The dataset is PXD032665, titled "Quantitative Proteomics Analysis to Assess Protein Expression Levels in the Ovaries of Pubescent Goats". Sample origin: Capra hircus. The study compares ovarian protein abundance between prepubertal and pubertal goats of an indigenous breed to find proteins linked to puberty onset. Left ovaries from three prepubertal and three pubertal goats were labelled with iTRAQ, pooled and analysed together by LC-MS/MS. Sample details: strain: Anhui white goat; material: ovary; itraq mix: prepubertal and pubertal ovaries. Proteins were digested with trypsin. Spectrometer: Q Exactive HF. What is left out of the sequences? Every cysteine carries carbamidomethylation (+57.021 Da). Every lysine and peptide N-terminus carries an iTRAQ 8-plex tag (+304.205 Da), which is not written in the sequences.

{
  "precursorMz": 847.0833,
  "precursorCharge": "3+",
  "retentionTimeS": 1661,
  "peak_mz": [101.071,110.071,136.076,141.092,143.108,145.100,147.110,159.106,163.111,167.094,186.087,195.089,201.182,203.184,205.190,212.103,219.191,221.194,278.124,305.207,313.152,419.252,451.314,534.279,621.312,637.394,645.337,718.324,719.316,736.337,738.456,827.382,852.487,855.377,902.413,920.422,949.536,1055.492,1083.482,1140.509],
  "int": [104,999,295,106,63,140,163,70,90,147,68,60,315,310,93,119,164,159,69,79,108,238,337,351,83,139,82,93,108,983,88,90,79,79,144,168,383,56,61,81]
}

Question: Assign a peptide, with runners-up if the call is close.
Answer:
1. NDSDPSYGQQGHPNTWK, probability 99%

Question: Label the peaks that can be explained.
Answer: imm. Q (101.071) | imm. H (110.071) | imm. Y (136.076) | int GQ (186.087) | int PN (212.103) | b1 (419.252) | y1 (451.314) | b2 (534.279) | b3 (621.312) | y2 (637.394) | b4-H2O (718.324) | b4-NH3 (719.316) | b4 (736.337) | y4 (852.487) | b6-H2O (902.413) | b6 (920.422) | y5 (949.536) | a7 (1055.492) | b7 (1083.482) | b8 (1140.509)

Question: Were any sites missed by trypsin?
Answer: None.